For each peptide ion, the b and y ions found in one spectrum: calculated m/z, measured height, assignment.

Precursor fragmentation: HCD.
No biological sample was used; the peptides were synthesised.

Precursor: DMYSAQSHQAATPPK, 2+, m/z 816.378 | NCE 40
147.113 11 y1
244.166 77 y2
247.075 26 b2
341.218 100 y3
410.138 8 b3
442.266 6 y4
497.170 4 b4
568.207 2 b5
584.340 4 y6
696.266 2 b6
712.399 3 y7
783.298 2 b7
849.458 2 y8
920.357 5 b8
936.490 3 y9
1048.415 6 b9
1119.452 6 b10
1190.490 4 b11

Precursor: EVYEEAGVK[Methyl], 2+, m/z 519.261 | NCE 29
161.128 9 y1
229.118 19 b2
260.197 4 y2
317.218 17 y3
388.255 34 y4
405.206 31 y7++
517.298 65 y5
646.341 64 y6
809.404 100 y7
908.472 2 y8

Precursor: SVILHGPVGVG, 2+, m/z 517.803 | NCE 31
175.108 15 y2
187.108 23 b2
232.129 8 y3
300.192 7 b3
352.708 1 b7++
402.242 1 b8++
413.276 2 b4
424.753 1 y9++
428.250 2 y5
430.753 7 b9++
485.272 7 y6
550.335 15 b5
607.356 20 b6
622.331 9 y7
704.409 2 b7
735.415 9 y8
803.477 27 b8
848.499 26 y9
860.499 100 b9
959.567 1 b10

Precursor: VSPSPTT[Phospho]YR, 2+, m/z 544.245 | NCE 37
175.119 34 y1
187.108 37 b2
338.182 92 y2
359.152 97 y5++
402.668 9 y6++
451.194 36 y7++
717.297 100 y5
804.329 37 y6
901.382 24 y7

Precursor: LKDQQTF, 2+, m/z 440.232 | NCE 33
166.086 100 y1
242.186 11 b2
267.134 26 y2
357.213 7 b3
485.272 12 b4
613.330 9 b5
714.378 5 b6
766.373 17 y6

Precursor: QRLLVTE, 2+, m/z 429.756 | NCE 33
148.060 80 y1
249.108 78 y2
256.171 4 b4++
285.167 14 b2
356.229 2 b6++
398.251 23 b3
511.335 98 b4
610.404 100 b5
711.451 13 b6
730.446 2 y6

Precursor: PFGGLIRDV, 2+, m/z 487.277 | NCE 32
118.086 2 y1
245.128 12 b2
302.150 3 b3
359.171 2 b4
389.214 3 y3
428.737 1 b8++
502.298 6 y4
615.382 3 y5
672.404 8 y6
729.425 100 y7
876.494 77 y8

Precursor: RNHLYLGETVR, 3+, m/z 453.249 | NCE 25
175.119 5 y1
204.609 9 b3++
261.151 42 b4++
271.151 2 b2
274.187 1 y2
337.695 6 y6++
342.682 55 b5++
375.235 10 y3
399.224 15 b6++
408.210 65 b3
419.227 2 y7++
427.735 5 b7++
475.769 1 y8++
492.257 4 b8++
504.278 12 y4
521.294 47 b4
542.780 1 b9++
561.299 100 y5
674.383 73 y6
684.358 27 b5
797.442 2 b6
837.446 42 y7
950.531 3 y8

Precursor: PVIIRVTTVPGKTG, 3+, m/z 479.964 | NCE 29
177.087 36 y2
197.128 69 b2
230.132 17 y5++
290.202 4 b5++
305.182 9 y3
310.213 11 b3
339.737 3 b6++
362.203 4 y4
390.261 7 b7++
440.784 17 b8++
459.256 79 y5
490.319 8 b9++
508.298 3 y10++
558.325 5 y6
564.840 20 y11++
567.356 2 b11++
621.382 100 y12++
659.372 2 y7
670.917 35 y13++
880.561 16 b8
979.630 23 b9
1133.704 2 b11

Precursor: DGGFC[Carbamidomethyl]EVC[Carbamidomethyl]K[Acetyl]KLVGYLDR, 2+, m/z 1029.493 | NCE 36
173.056 6 b2
175.119 73 y1
230.077 42 b3
290.146 10 y2
377.146 24 b4
403.230 6 y3
566.293 7 y4
623.315 98 y5
666.219 19 b6
722.383 55 y6
765.287 7 b7
835.467 66 y7
963.562 73 y8
1133.668 46 y9
1293.698 100 y10
1392.767 42 y11
1521.809 27 y12
1681.840 9 y13

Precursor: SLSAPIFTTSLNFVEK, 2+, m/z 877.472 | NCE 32
147.113 10 y1
201.123 100 b2
276.155 17 y2
288.155 58 b3
359.193 6 b4
375.224 16 y3
456.245 9 b5
522.292 20 y4
569.329 3 b6
593.311 1 y10++
636.335 35 y5
698.380 23 y12++
716.398 3 b7
733.898 3 y13++
749.419 16 y6
836.451 32 y7
937.499 38 y8
1005.525 1 b10
1038.547 61 y9
1185.615 84 y10
1298.699 14 y11
1379.721 4 b13
1395.752 68 y12
1466.789 4 y13
1553.821 6 y14

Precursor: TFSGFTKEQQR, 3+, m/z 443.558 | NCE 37
175.119 100 y1
249.123 7 b2
303.178 8 y2
344.690 5 y5++
395.214 13 y6++
431.236 21 y3
468.749 3 y7++
497.259 5 y8++
540.775 8 y9++
560.279 42 y4
688.374 27 y5
789.421 32 y6
936.490 3 y7
993.511 3 y8

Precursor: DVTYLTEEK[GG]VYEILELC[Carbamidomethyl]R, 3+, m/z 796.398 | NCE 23
175.119 9 y1
215.103 31 b2
316.150 27 b3
335.150 26 y2
345.684 6 y5++
402.226 7 y6++
448.234 40 y3
466.747 3 y7++
479.214 15 b4
548.279 19 y8++
577.276 100 y4
592.298 26 b5
597.288 11 b9++
646.822 8 b10++
690.360 89 y5
693.345 12 b6
718.882 7 y10++
728.354 12 b11++
783.403 11 y11++
792.875 49 b12++
803.444 44 y6
822.388 4 b7
847.925 15 y12++
849.417 29 b13++
898.448 63 y13++
905.959 10 b14++
932.487 35 y7
951.431 9 b8
954.990 53 y14++
970.480 6 b15++
1036.522 41 y15++
1087.046 67 y16++
1095.550 35 y8
1193.568 12 b9
1194.619 13 y9
1292.637 23 b10
1455.700 4 b11
1584.743 14 b12
1697.827 3 b13

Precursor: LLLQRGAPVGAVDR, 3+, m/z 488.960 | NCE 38
175.119 49 y1
227.175 15 b2
290.146 6 y2
357.201 4 y7++
376.742 2 b7++
389.214 8 y3
460.251 7 y4
499.281 5 y10++
517.273 69 y5
563.310 15 y11++
616.341 21 y6
619.852 100 y12++
624.419 2 b5
676.394 38 y13++
681.441 6 b6
713.394 28 y7
752.478 25 b7
784.431 3 y8
841.453 14 y9
1005.620 1 b10